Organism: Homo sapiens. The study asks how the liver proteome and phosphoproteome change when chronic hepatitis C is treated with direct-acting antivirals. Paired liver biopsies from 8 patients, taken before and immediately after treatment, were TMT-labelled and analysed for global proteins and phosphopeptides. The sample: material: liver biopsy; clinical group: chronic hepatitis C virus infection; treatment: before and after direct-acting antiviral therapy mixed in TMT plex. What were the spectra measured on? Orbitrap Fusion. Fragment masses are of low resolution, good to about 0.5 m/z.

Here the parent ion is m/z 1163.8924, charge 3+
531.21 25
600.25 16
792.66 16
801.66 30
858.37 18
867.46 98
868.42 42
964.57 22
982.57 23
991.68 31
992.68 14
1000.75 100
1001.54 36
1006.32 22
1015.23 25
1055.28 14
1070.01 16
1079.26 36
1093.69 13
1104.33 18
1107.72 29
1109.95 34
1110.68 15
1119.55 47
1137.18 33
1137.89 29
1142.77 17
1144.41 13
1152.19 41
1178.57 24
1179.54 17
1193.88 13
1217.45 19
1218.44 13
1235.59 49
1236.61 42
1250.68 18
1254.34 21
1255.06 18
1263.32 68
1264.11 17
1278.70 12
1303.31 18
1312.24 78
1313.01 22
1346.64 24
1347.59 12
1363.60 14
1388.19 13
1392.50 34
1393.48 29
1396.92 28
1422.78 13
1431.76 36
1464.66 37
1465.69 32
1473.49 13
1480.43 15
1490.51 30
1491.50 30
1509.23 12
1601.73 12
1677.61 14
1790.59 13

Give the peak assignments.
867.46 (y6), 982.57 (y7), 1178.57 (y9), 1235.59 (y10), 1363.60 (y11), 1464.66 (y12), 1601.73 (y13), 801.66 (y13++), 858.37 (y14++), 1000.75 (y17++), 1093.69 (y19++), 1137.18 (y20++), 1193.88 (y21++), 1250.68 (y22++), 1396.92 (y24++), 1480.43 (y25++), 531.21 (b2), 1104.33 (b6), 1217.45 (b7), 1490.51 (b10), 1254.34 (b20++), 1312.24 (b21++), 1346.64 (y11-NH3), 600.25 (b3-H3PO4), 1006.32 (b6-H3PO4), 1392.50 (b10-H3PO4), 1677.61 (b13-H3PO4), 1015.23 (b16-H3PO4++), 1079.26 (b17-H3PO4++), 1107.72 (b18-H3PO4++), 1263.32 (b21-H3PO4++), 964.57 (b15-H3PO4++ or y7-H2O), 1473.49 (b10-NH3 or b25-H3PO4++), 868.42 (y6 iso1), 1179.54 (y9 iso1), 1218.44 (b7 iso1), 1236.61 (y10 iso1), 1347.59 (y11-NH3 iso1), 1393.48 (b10-H3PO4 iso1), 1465.69 (y12 iso1), 1491.50 (b10 iso1)

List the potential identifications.
* [+229.1629]-WDS[+79.9663]YENLSADGEVLHTQGPVDGSLYAK[+229.1629] [almost certain]

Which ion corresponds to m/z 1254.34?
The peak at m/z 1254.34 comes from b20++, that is, the first 20 residues (WDSYENLSADGEVLHTQGPV), charge 2+.

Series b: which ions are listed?
b2, b6, b7, b10, b20 and b21.

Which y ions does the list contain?
y6, y7, y9, y10, y11, y12, y13, y14, y17, y19, y20, y21, y22, y24 and y25.